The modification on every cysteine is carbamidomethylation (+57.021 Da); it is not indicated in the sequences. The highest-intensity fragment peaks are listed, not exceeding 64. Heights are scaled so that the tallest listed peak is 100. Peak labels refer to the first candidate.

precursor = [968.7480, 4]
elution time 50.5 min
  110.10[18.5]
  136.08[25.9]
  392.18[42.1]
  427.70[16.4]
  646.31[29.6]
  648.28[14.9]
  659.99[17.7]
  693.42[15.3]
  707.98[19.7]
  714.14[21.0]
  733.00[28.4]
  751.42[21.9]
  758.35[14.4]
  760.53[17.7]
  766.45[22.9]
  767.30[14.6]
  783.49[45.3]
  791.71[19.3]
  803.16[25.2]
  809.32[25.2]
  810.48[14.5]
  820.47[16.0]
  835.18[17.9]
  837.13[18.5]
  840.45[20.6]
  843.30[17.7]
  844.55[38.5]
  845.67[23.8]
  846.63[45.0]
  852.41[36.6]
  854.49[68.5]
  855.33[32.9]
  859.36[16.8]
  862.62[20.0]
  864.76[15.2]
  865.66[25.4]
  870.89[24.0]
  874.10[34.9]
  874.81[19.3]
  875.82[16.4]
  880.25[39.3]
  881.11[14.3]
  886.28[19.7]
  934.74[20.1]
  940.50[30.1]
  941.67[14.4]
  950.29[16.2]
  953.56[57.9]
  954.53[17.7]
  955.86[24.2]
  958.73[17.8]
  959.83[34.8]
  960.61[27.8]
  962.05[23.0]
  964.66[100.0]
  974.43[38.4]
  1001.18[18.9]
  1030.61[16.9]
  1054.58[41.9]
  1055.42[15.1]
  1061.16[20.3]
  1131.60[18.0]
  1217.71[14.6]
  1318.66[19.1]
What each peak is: 110.10 imm(H) | 136.08 imm(Y) | 392.18 y6²⁺ | 646.31 y5 | 714.14 b19³⁺ | 733.00 b20³⁺ | 766.45 y6-NH3 or b21³⁺ | 783.49 y6 | 809.32 b22³⁺ | 844.55 b7 | 845.67 b7 M+1 | 852.41 b23³⁺ | 854.49 y7 | 855.33 y7 M+1 | 953.56 y8 | 954.53 y8 M+1 | 964.66 p-H2O⁴⁺ | 1030.61 b28³⁺ | 1054.58 y9 | 1055.42 y9 M+1 | 1061.16 b19-H2O²⁺ | 1217.71 y10 | 1318.66 y11
Best candidate: LVFNRVN[+0.9840]GRRPLTTSPSLEGTQETYTVAHEENVR
Est. probability: 75%
Observed mass: 3870.963 Da

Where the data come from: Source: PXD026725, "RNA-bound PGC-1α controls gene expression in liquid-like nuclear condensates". Taxonomy: Mus musculus. Digestion of the proteins employed trypsin. Fragments were measured at unit resolution, so match them within 0.5 m/z.